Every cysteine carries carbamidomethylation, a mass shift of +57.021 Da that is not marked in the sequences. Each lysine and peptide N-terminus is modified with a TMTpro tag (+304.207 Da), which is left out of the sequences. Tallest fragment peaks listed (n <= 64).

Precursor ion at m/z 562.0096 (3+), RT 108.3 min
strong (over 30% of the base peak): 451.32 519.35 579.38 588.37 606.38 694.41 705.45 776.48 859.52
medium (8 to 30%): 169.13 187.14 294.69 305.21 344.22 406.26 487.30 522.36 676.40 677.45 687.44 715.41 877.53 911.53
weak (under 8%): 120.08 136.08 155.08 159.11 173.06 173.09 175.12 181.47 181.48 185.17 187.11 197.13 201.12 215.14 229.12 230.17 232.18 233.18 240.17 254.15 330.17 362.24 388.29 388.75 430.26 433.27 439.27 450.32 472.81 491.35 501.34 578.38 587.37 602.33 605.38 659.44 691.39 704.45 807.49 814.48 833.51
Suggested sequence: TISVATLDGAK - confident
Modifications: only the fixed ones | Intensity explained: 79% | Cleavages seen: 10 of 10 | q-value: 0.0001 | Protein: Very low-density lipoprotein receptor (Vldlr, P98156) | Location: 536-546 | Taxon: Mus musculus
Labelled peaks: 155.08 (internal AT-H2O), 159.11 (internal SV-CO), 173.06 (internal DG), 173.09 (internal AT), 187.11 (internal SV), 187.14 (internal TL-CO), 197.13 (internal TL-H2O), 201.12 (internal IS), 215.14 (internal TL), 229.12 (internal LD), 305.21 (whole tag), 330.17 (internal TLD), 406.26 (b(1)), 451.32 (y(1)), 491.35 (a(2)), 501.34 (b(2)-H2O), 519.35 (b(2)), 522.36 (y(2)), 578.38 (a(3)), 579.38 (y(3)), 588.37 (b(3)-H2O), 606.38 (b(3)), 676.40 (y(4)-H2O), 677.45 (a(4)), 687.44 (b(4)-H2O), 694.41 (y(4)), 705.45 (b(4)), 776.48 (b(5)), 807.49 (y(5)), 859.52 (b(6)-H2O), 877.53 (b(6))

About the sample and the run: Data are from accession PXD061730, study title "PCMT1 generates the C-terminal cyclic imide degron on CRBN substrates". Organisms in this study: Homo sapiens and Mus musculus. The study tests whether the enzyme PCMT1 forms the C-terminal cyclic imide degron recognised by cereblon (CRBN), and how PCMT1 and CRBN regulate substrates such as GLUL and PPA1. The deposited runs are high-pH fractions of one TMT-multiplexed proteome of hippocampus from wild-type and Crbn knockout mice, with 4 mice per genotype. Experimental condition: run type: fraction series; material: hippocampus; tmt channels: wild type and Crbn knockout mice (4 each); fraction: 14. The protease here was trypsin. Acquired on Orbitrap Eclipse with HCD.